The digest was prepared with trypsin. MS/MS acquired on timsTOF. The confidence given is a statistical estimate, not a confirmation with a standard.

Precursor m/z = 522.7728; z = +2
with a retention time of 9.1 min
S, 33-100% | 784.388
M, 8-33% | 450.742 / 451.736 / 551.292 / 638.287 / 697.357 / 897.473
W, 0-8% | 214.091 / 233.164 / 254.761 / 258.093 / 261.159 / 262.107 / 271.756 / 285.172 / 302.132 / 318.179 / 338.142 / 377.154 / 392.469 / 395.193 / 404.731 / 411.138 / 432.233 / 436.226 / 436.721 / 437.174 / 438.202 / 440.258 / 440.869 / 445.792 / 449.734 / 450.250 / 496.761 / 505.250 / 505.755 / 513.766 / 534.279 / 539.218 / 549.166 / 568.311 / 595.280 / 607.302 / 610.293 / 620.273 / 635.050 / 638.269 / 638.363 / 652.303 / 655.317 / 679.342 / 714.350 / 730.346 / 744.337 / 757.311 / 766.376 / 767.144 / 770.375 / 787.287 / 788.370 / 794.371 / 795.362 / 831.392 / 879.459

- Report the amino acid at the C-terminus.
  Lysine (K).

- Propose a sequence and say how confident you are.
  FLSEQHGVK - 0.99

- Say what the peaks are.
  440.258	y4
568.311	y5
697.357	y6
784.388	y7
897.473	y8
261.159	b2
551.292	y5-NH3
679.342	y6-H2O
766.376	y7-H2O
879.459	y8-H2O
233.164	a2
513.766	parent-H2O++

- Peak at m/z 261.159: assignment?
  m/z 261.159, ion b2, the first 2 residues (FL), charge 1+.

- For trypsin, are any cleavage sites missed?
  No, none.

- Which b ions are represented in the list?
  b2.